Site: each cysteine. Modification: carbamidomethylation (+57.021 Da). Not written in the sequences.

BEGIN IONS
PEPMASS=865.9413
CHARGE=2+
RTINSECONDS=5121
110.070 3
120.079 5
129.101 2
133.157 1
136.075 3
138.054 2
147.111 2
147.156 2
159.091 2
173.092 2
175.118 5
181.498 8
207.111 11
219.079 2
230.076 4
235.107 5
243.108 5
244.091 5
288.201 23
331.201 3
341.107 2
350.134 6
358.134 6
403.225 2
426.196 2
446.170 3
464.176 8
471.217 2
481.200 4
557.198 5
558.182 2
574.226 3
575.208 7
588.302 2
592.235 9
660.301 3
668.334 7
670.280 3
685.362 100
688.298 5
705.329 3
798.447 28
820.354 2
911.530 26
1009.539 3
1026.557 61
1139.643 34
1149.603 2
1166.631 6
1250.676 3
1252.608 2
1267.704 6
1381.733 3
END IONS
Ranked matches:
* SFDNQIDLLPANDLR [very high]
Error: +2.6 ppm
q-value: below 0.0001
Source protein: Uncharacterized protein (TGME49_266435, S8G7E2)
Position in protein: 709-723
Stretches of unproven order: S1-F2, A11-N12
Matched peaks:
mz,ion
175.118,y1
288.201,y2
403.225,y3
588.302,y5
685.362,y6
798.447,y7
911.530,y8
1026.557,y9
1139.643,y10
1267.704,y11
1381.733,y12
235.107,b2
350.134,b3
464.176,b4
592.235,b5
705.329,b6
820.354,b7
668.334,y6-NH3
1009.539,y9-NH3
1250.676,y11-NH3
446.170,b4-H2O
574.226,b5-H2O
575.208,b5-NH3
688.298,b6-NH3
207.111,a2
230.076,internal-DN
243.108,internal-NQ
358.134,internal-DNQ
471.217,internal-DNQI
120.079,imm. F

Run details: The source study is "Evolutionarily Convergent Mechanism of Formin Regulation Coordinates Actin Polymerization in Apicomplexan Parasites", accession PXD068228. This one is from Toxoplasma gondii ME49. Sample conditions: strain: ME49; extract: in-gel tryptic digest. The digest was prepared with trypsin. Tandem mass spectra were obtained on Orbitrap Eclipse.